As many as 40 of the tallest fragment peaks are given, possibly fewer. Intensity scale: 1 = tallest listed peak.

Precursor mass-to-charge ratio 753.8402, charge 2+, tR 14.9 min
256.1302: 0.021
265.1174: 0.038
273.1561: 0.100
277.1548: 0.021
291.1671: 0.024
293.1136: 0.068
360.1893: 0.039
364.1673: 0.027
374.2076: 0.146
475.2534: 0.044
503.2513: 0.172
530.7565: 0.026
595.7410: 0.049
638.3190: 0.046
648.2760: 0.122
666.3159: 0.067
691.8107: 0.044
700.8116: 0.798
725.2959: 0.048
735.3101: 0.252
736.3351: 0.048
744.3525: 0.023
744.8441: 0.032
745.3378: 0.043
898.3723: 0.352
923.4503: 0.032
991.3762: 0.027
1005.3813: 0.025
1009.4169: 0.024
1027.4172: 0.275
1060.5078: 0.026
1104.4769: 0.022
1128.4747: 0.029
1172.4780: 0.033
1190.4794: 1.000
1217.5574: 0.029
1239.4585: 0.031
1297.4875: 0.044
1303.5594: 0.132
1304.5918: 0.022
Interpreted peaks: 923.45 y8 | 1060.51 y9 | 530.76 y9²⁺ | 744.84 parent-H2O²⁺ | 745.34 parent-NH3²⁺
Interpretation: STEEHFEALSNDK 0.60
Precursor neutral mass: 1505.666 Da

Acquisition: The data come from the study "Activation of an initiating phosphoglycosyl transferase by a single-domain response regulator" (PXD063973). The sample was prepared from Myxococcus xanthus DK 1622. Experimental condition: strain: DK1622 background; material: cells. The peptides result from digestion with trypsin. Acquisition: HCD on Orbitrap Exploris 480.